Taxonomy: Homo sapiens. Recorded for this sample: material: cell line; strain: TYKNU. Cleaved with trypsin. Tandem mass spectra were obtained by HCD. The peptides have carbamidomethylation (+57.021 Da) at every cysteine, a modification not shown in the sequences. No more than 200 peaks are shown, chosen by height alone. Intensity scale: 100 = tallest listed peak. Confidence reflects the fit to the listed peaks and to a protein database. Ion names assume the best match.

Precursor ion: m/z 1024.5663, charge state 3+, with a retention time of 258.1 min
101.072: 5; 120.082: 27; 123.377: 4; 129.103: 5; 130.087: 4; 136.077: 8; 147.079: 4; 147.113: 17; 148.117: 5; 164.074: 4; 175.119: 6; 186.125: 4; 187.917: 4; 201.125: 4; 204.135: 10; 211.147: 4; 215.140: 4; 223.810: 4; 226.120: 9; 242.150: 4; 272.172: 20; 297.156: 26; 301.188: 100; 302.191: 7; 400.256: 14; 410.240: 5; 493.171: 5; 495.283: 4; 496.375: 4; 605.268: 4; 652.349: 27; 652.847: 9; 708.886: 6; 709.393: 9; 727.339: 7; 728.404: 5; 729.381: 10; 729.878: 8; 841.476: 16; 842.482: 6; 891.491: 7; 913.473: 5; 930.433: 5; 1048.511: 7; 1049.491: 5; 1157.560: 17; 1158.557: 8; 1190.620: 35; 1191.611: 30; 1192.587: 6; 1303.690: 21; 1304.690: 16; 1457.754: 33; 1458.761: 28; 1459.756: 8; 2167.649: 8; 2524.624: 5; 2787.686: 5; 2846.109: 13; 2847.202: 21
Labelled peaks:
147.11 → y1
204.14 → y2
301.19 → y3
400.26 → y4
1048.51 → y10
1457.75 → y14
729.38 → y14^2
728.40 → b7
841.48 → b8
1190.62 → b11
1303.69 → b12
129.10 → y1-18
130.09 → y1-17
186.13 → y2-18
201.13 → internal VT
211.15 → internal PL
226.12 → internal PQ
242.15 → internal ALG
297.16 → internal PQA
410.24 → internal PQAL
101.07 → immonium Q
120.08 → immonium F
148.12 → y1 isotope
302.19 → y3 isotope
729.88 → y14^2 isotope
842.48 → b8 isotope
1304.69 → b12 isotope
1458.76 → y14 isotope
1459.76 → y14 2nd isotope
Top hit: FPLDAAIIFSDILVVPQALGMEVTMVPGK (fairly confident)
Formula: C143H231N31O39S2; Calculated monoisotopic mass: 3070.6487 Da; Error: +9.2 ppm; Backbone bonds with an ion: 10 of 28; Taxon: Homo sapiens